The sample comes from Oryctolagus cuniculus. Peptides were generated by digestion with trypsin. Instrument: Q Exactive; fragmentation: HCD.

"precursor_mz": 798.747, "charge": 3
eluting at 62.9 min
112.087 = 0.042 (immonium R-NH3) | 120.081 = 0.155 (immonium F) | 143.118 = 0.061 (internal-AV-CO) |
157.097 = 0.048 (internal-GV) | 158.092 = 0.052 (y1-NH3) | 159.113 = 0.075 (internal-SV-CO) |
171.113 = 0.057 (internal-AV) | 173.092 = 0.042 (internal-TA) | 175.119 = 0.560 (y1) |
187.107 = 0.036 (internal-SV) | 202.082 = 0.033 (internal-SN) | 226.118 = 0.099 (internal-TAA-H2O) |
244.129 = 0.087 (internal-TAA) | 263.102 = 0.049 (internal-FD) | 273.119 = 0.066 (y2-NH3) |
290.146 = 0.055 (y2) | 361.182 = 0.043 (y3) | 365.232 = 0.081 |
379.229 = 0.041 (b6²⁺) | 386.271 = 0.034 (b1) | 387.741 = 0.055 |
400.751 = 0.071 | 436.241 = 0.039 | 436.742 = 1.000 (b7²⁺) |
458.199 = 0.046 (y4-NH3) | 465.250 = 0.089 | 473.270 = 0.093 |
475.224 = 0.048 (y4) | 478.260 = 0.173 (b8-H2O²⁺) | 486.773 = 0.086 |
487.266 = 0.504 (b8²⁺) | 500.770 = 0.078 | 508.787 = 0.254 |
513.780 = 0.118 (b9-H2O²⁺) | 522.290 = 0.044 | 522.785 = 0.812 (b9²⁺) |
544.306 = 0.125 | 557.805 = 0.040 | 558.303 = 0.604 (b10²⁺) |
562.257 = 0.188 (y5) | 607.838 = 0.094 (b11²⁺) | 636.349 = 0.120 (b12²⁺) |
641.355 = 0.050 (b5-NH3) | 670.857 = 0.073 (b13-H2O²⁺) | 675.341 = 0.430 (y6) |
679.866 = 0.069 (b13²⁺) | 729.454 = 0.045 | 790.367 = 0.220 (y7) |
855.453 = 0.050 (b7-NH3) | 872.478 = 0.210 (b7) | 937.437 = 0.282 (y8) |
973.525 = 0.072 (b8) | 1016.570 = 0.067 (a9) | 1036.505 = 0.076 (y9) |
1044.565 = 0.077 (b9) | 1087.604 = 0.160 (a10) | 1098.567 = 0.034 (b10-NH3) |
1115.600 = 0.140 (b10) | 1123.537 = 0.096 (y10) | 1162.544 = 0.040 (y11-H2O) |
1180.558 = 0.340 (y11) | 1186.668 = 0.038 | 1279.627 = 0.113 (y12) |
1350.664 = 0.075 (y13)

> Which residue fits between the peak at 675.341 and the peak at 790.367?
The peaks are 115.026 apart, matching aspartate (D) with residue mass 115.027.

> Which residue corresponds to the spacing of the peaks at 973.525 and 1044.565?
The match is alanine (A): gap 71.040, residue mass 71.037.

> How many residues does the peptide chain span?
Peptide length = 22 residues.

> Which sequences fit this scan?
[TMT6plex]-RGTGGVDTAAVGSVFDISNADR - 99%

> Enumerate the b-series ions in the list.
b1, b6, b7, b8, b9, b10, b11, b12 and b13.

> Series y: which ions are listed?
y1, y2, y3, y4, y5, y6, y7, y8, y9, y10, y11, y12 and y13.